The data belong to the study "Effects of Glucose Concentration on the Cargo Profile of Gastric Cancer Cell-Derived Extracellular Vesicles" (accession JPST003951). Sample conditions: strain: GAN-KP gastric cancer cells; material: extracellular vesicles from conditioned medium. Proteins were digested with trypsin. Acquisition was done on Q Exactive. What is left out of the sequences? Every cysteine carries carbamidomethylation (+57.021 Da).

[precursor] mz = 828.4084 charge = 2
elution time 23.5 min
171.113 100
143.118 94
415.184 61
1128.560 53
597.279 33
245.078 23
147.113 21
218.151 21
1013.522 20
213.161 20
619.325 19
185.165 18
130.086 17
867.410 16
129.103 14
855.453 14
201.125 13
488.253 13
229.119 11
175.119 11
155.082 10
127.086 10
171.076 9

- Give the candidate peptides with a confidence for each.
  AVEDIDGTHVCQLAK
Estimated confidence: very strong, 99%

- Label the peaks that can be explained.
  y1 = 147.113, y2 = 218.151, y5 = 619.325, y7 = 855.453, y9 = 1013.522, y10 = 1128.560, b2 = 171.113, b4 = 415.184, y1-H2O = 129.103, y1-NH3 = 130.086, y2-NH3 = 201.125, a2 = 143.118, int VE = 229.119, int ED = 245.078

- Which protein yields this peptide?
  Integrin beta-4 (Itgb4, A2A863), residues 415 to 429.

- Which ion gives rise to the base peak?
  The ion at m/z 171.113 is b2, corresponding to the first 2 residues (AV), charge 1+.

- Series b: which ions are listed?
  b2 and b4.